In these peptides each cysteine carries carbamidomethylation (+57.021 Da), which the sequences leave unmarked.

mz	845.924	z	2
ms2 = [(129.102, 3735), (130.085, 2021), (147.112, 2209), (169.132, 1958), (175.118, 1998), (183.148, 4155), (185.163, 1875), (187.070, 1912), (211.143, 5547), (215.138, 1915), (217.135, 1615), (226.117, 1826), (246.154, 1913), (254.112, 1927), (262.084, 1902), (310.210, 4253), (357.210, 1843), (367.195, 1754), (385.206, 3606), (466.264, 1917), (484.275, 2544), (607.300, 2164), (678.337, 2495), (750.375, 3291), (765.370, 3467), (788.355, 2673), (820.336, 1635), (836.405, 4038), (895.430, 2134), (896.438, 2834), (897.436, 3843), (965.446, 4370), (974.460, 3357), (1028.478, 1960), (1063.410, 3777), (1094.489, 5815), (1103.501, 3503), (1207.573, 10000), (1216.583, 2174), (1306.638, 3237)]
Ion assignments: 129.102 (y1-H2O) | 130.085 (y1-NH3) | 147.112 (y1) | 183.148 (internal PL-CO) | 211.143 (internal PL) | 254.112 (b3-H2O) | 310.210 (internal PLV) | 357.210 (a4) | 367.195 (b4-H2O) | 385.206 (b4) | 466.264 (b5-H2O) | 484.275 (b5) | 607.300 (y6) | 678.337 (y7) | 750.375 (y15-NH3++) | 765.370 (y8) | 836.405 (y9) | 965.446 (y10) | 1094.489 (y11) | 1207.573 (y12) | 1306.638 (y13)
ID: SSPLVLEEASASQASSK 99%
Modified residues: none; Calculated monoisotopic mass: 1689.8421 Da; Intensity explained: 62%; Bonds covered: 9 of 16; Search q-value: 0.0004; From protein: ATP-binding cassette sub-family F member 3 (ABCF3, A0A671TF75); Protein positions: 89-105; Organism: Sparus aurata; Specificity: one end was not made by the enzyme; Stretches of unproven order: S1-L4, S12-S16

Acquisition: Origin (species): Sparus aurata. Gilthead seabream were exposed to mild and more intense levels of different stressors (overcrowding, repeated net-handling, hypoxia) in triplicate tanks, with four fish per tank sampled. Skin mucus proteomes were profiled by shotgun proteomics to find minimally invasive stress biomarkers and stress-related pathway changes. Sample conditions: material: skin mucus; treatment: hypoxia. The sample was digested using trypsin. The instrument used was Q Exactive.